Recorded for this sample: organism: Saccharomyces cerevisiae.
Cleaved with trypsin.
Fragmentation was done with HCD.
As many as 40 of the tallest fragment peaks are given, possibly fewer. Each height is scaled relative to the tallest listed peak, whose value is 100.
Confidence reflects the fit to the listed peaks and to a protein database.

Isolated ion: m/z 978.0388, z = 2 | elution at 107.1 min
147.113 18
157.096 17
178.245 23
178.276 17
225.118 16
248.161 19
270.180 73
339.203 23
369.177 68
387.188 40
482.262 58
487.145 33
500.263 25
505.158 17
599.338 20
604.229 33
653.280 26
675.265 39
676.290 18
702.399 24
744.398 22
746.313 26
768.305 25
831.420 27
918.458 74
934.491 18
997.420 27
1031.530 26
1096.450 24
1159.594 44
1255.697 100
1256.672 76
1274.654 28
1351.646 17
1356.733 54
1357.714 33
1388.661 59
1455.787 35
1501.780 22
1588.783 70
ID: [+42.0106]-LSGSIVTPLDVENSLLQK
Estimated probability: 0.40
Competing matches: none of these (0.60)
Peak assignments: 147.113 = y1, 1255.697 = y11, 1356.733 = y12, 1455.787 = y13, 387.188 = b4, 500.263 = b5, 599.338 = b6, 369.177 = b4-H2O, 482.262 = b5-H2O